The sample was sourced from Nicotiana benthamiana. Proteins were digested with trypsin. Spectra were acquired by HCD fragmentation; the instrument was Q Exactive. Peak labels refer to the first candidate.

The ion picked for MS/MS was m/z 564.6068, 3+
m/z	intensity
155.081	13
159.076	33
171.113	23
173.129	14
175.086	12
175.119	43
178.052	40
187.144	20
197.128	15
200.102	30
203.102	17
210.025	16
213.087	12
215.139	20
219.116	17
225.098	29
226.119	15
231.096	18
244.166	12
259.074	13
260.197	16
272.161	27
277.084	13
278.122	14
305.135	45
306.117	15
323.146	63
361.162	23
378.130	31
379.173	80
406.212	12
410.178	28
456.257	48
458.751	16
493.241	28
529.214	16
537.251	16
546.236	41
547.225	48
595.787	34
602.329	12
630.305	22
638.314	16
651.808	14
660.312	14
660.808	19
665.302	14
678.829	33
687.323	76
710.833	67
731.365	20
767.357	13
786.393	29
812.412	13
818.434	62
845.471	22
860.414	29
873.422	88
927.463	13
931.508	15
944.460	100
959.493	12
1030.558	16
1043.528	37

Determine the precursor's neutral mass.
1690.799 Da; that is (m/z − 1.00728) times 3.

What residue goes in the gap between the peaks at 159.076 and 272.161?
Between the peaks lies a gap of 113.085, matching leucine or isoleucine (L/I), for which the residue mass is 113.084.

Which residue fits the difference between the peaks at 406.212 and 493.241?
Observed 87.029, residue mass 87.032, matched to serine (S).

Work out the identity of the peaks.
406.212 [y3 +C(cam)VK]; 493.241 [y4 +S]; 630.305 [y5 +H]; 687.323 [y6 +G]; 786.393 [y7 +V]; 873.422 [y8 +S]; 944.460 [y9 +A]; 1043.528 [y10 +V]; 595.787 [y11^2 +M(ox)]; 660.312 [y12^2 +E]; 710.833 [y13^2 +T]; 159.076 [b2 +TG]; 272.161 [b3 +I]; 678.829 [y13-CH4SO^2]; 244.166 [a3]; 378.130 [internal TEM(ox)]; 660.808 [y12^2 M+1]

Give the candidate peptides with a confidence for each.
TGITEM(ox)VASVGHSC(cam)VK [99%]